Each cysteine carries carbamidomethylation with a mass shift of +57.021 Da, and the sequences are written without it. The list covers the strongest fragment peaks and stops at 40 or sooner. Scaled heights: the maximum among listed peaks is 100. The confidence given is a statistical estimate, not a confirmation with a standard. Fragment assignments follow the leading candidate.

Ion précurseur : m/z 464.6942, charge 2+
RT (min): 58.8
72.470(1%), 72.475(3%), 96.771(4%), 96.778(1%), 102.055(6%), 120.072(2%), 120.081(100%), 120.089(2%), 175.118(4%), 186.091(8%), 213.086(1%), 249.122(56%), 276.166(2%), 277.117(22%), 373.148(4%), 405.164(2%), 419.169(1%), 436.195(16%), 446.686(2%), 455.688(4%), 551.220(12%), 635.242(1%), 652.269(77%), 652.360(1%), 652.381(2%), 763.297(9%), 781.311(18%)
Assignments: 175.118 -> y1 | 276.166 -> y2 | 436.195 -> y3 | 551.220 -> y4 | 652.269 -> y5 | 781.311 -> y6 | 277.117 -> b2 | 419.169 -> y3-NH3 | 635.242 -> y5-NH3 | 763.297 -> y6-H2O | 249.122 -> a2 | 455.688 -> precursor-H2O++ | 102.055 -> immonium E | 120.081 -> immonium F
Sequences that fit: {"FETDCTR": "99%"}
Mods: only the fixed ones
Calculated monoisotopic mass: 927.3756 Da
Bond coverage: 6 of 6

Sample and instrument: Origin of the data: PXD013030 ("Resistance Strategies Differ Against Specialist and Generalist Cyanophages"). Recorded for this sample: organism: Synechococcus; treatment: cyanophage infection. Cleavage enzyme: trypsin. Fragmentation by HCD; spectra measured on Q Exactive.